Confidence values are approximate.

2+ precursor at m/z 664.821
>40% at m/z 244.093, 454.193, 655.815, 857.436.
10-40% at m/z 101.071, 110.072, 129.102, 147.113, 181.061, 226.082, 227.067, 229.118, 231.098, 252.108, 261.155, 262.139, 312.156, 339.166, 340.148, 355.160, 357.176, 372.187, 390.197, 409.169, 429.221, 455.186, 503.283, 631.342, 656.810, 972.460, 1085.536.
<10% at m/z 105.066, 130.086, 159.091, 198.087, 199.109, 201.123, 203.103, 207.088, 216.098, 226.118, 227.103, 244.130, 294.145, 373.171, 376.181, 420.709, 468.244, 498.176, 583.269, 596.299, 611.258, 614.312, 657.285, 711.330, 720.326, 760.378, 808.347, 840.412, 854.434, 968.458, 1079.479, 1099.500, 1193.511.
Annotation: 101.071 = a1+ | 129.102 = y1-H2O+ | 130.086 = y1-NH3+ | 147.113 = y1+ | 199.109 = int(PE-CO) | 201.123 = int(DI-CO) | 216.098 = a2+ | 226.082 = b2-H2O+ | 227.067 = b2-NH3+ | 227.103 = int(PE) | 229.118 = int(DI) | 244.093 = b2+ | 244.130 = y2-H2O+ | 262.139 = y2+ | 339.166 = b3-H2O+ | 340.148 = b3-NH3+ | 355.160 = int(PEQ) | 357.176 = b3+ | 372.187 = y3-H2O+ | 373.171 = y3-NH3+ | 390.197 = y3+ | 420.709 = y7-NH3++ | 429.221 = y7++ | 454.193 = b4-H2O+ | 468.244 = int(PEQL) | 503.283 = y4+ | 596.299 = int(PEQLQ) | 614.312 = y5-NH3+ | 631.342 = y5+ | 655.815 = parent-H2O++ | 711.330 = int(PEQLQD) | 760.378 = y6+ | 808.347 = b7-H2O+ | 840.412 = y7-NH3+ | 857.436 = y7+ | 972.460 = y8+ | 1085.536 = y9+
Possible peptides:
- QDIDPEQLQDK, probability 99%
Modified residues: none
Monoisotopic mass: 1327.6256 Da
Matched intensity: 73%
Source protein: Importin subunit beta-1 (KPNB1, Q14974)
Species: Homo sapiens
Observed mass: 1327.627 Da
Order not fixed by the main ion series: Q1-D2

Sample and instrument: The sample was taken from Homo sapiens. Sample details: material: peripheral blood mononuclear cell nuclear extract; treatment: none (nuclear proteome); extract: nuclear extract, FASP digest; method: label-free, SAX fractionation; fraction: SAX pH 8. The data were collected using HCD fragmentation.